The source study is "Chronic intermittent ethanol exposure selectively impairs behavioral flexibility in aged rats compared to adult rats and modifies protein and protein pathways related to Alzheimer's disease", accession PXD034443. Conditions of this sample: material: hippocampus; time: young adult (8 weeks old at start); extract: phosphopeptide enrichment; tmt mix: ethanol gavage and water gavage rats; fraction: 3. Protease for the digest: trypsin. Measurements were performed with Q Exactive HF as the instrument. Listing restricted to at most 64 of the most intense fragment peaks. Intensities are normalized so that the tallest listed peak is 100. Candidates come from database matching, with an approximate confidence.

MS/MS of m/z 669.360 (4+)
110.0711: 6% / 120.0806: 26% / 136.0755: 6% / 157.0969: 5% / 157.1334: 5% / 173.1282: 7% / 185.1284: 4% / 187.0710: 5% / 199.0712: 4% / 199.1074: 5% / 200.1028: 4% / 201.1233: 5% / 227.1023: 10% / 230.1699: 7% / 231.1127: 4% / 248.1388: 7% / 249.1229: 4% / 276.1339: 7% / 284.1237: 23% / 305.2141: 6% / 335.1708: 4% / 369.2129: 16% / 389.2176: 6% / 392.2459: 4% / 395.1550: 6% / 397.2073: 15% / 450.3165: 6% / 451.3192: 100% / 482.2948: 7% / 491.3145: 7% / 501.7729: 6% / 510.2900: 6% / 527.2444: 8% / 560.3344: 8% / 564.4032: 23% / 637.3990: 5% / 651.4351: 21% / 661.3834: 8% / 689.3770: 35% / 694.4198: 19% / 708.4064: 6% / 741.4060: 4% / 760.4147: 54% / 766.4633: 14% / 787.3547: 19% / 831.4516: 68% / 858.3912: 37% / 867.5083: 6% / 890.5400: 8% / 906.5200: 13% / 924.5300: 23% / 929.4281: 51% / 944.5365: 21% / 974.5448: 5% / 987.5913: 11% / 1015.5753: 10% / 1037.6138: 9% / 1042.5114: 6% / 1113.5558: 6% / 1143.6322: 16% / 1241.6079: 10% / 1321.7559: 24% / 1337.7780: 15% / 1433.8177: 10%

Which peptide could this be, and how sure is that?
[TMTpro]-SVS[Phospho]EAALAQPEGLLGTDSLK[TMTpro] [0.99]

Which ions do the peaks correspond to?
AL-CO internal 157.1334 | SL-CO internal 173.1282 | AL internal 185.1284 | EG internal 187.0710 | PE-CO internal 199.1074 | AQ internal 200.1028 | SL internal 201.1233 | PE internal 227.1023 | PEG internal 284.1237 | cleaved tag 305.2141 | b1 392.2459 | PEGL internal 397.2073 | y1 451.3192 | b2 491.3145 | PEGLL internal 510.2900 | b3-H3PO4 560.3344 | y2 564.4032 | y3 651.4351 | b4-H3PO4 689.3770 | y11-H2O(2+) 708.4064 | b5-H3PO4 760.4147 | y4 766.4633 | b4 787.3547 | b6-H3PO4 831.4516 | b5 858.3912 | y5 867.5083 | y6-H2O 906.5200 | y6 924.5300 | b6 929.4281 | y16(2+) 944.5365 | b8-H3PO4 1015.5753 | y7 1037.6138 | b7 1042.5114 | b8 1113.5558 | b9-H3PO4 1143.6322 | b9 1241.6079 | y11 1433.8177